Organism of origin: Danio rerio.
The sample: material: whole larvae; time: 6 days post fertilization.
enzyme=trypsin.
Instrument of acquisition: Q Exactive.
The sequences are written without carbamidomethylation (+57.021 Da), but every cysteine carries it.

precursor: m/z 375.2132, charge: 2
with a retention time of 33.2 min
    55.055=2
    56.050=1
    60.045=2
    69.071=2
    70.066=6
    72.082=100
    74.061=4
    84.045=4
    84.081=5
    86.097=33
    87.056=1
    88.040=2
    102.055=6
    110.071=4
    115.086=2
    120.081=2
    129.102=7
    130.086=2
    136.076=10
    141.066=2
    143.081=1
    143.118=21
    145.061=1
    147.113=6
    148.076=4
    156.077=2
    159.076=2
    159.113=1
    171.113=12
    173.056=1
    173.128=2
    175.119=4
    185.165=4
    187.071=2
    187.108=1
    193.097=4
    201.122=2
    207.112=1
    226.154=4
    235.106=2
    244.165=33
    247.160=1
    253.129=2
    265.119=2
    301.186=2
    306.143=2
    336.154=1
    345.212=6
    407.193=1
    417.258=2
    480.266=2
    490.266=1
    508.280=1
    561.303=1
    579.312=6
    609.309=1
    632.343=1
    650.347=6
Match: VAAYTPK, probability 0.99
Chemical formula: C35H56N8O10
Calculated monoisotopic mass: 748.4119 Da
Precursor mass error: -0.1 ppm
Share of listed intensity explained: 71%
Protein match: Lysosome membrane protein 2 isoform X1 (scarb2b, A0A2R8Q7M1)
Organism: Danio rerio
Peak annotations: 70.066 (P immonium), 72.082 (V immonium), 74.061 (T immonium), 84.081 (K-NH3 immonium), 115.086 (internal-AA-CO), 129.102 (y(1)-H2O+), 130.086 (y(1)-NH3+), 136.076 (Y immonium), 143.081 (internal-AA), 143.118 (a(2)+), 147.113 (y(1)+), 171.113 (b(2)+), 207.112 (internal-AY-CO), 226.154 (y(2)-H2O+), 235.106 (internal-AY), 244.165 (y(2)+), 265.119 (internal-YT), 306.143 (internal-AAY), 336.154 (internal-AYT), 345.212 (y(3)+), 407.193 (internal-AAYT), 490.266 (y(4)-H2O+), 508.280 (y(4)+), 561.303 (y(5)-H2O+), 579.312 (y(5)+), 632.343 (y(6)-H2O+), 650.347 (y(6)+)